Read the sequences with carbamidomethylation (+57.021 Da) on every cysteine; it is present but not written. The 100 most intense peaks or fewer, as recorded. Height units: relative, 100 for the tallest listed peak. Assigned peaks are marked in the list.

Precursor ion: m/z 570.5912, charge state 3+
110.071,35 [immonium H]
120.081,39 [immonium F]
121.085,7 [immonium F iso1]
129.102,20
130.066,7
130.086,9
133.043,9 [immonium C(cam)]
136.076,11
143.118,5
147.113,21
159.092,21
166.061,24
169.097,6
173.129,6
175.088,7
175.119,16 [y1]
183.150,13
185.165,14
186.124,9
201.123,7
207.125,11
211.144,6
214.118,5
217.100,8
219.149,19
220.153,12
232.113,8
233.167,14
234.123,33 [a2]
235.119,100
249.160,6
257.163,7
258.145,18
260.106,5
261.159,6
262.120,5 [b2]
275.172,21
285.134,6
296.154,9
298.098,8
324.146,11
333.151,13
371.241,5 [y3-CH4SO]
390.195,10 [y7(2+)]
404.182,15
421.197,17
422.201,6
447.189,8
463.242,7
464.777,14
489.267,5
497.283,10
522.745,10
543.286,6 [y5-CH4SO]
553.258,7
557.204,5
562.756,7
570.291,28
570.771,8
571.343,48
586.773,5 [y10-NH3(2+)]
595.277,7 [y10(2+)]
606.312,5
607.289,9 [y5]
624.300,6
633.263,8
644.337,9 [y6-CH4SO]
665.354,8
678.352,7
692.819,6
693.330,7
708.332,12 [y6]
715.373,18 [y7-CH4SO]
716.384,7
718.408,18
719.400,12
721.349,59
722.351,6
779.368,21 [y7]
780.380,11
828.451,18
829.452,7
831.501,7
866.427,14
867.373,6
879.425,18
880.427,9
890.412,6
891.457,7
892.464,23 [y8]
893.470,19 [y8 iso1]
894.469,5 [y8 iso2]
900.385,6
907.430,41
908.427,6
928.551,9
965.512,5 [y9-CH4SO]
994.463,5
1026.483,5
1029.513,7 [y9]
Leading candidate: NFCVCHLATGDM(+15.99)LR
Match confidence: 0.99
Other possibilities: none in contention
Modified residues: oxidation on M12 | Calculated mass: 1708.7484 Da | Error: +2.0 ppm | Matched intensity: 24% | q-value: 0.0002 | Protein's organism: Bos taurus | Order not fixed by the main ion series: N1-F2, C3-V4, G10-L13

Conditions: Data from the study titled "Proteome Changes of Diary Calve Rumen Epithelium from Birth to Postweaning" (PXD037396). organism=Bos taurus. The sample: strain: Holstein; material: rumen epithelium. The protease used was trypsin. Fragmentation: HCD; instrument: Q Exactive HF.